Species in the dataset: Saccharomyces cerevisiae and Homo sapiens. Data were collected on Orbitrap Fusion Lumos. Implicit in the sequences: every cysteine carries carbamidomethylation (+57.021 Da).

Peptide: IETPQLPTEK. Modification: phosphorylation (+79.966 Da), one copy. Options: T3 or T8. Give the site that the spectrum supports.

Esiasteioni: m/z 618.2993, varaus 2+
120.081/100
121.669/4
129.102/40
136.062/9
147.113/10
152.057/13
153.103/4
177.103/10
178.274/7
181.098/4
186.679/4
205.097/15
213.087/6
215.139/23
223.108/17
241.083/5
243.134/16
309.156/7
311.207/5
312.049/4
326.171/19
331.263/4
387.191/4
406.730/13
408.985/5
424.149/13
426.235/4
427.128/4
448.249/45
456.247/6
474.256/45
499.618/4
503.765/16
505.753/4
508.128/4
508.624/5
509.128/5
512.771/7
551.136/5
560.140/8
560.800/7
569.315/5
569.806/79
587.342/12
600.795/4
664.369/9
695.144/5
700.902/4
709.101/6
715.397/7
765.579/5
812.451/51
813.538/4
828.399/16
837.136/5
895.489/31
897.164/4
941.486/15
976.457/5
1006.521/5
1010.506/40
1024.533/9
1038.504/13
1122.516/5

Site: T3. Peptide: IET[+79.9663]PQLPTEK. The ions b3 at 424.149, y4 at 474.256 and y7 at 812.451 fit T3 and not T8.

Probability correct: 99%
Labelled peaks:
129.102 → y1-18
147.113 → y1
215.139 → a2
243.134 → b2
326.171 → b3-98
406.730 → y7^2
424.149 → b3
448.249 → y8-98^2
456.247 → y4-18
474.256 → y4
512.771 → y9-98^2
569.315 → prec-98^2
587.342 → y5
664.369 → b6-98
715.397 → y6
812.451 → y7
895.489 → y8-98
1024.533 → y9-98
1122.516 → y9